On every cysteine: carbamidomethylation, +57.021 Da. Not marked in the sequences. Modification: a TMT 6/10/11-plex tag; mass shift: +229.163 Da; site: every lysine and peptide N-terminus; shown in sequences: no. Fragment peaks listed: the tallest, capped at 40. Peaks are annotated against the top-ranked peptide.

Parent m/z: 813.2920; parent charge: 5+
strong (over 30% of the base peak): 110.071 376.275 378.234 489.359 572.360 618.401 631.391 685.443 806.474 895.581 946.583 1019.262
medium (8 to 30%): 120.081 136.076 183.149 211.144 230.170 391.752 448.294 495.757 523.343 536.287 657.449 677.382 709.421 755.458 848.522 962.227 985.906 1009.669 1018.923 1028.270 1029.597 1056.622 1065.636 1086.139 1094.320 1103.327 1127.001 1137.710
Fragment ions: b5 = 685.443 | b4 = 572.360 | y12++ = 946.583 | y20+++ 13C = 1019.262 | H immonium = 110.071 | y3 = 618.401 | b7 = 895.581 | y1 = 376.275 | y12+++ = 631.391 | y2 = 489.359 | y4++ = 378.234 | cleaved tag = 230.170 | y4 = 755.458 | y19+++ = 985.906 | a5 = 657.449 | b23+++ = 1065.636 | internal-LP = 211.144 | b15++ = 1029.597 | y21+++ = 1056.622 | y20+++ = 1018.923 | internal-LP-CO = 183.149 | b24+++ = 1103.327 | Y immonium = 136.076 | y18+++ = 962.227 | y10++ = 848.522 | y22+++ = 1094.320 | b16++ = 1086.139
Proposed peptide: TLAGLPLLVAYKDDEIPVLKDELIHELK, 99%
Mods: only the fixed ones | Molecular formula: C178[13C]16H321N37[15N]4O51 | Explained intensity: 77% | Source protein: Eukaryotic translation initiation factor 5B (Eif5b, Q05D44) | Taxon: Mus musculus | Observed mass: 4061.424 Da | Order not shown by the fragments: T1-G4, Y11-E15, P17-V18, L19-L23

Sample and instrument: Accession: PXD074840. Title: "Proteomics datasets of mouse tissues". Derived from Mus musculus. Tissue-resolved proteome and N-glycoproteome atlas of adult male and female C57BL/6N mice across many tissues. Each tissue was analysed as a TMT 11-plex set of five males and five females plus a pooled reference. Peptides were generated by digestion with trypsin. The measurements used Orbitrap Exploris 240 as the mass spectrometer and HCD for fragmentation.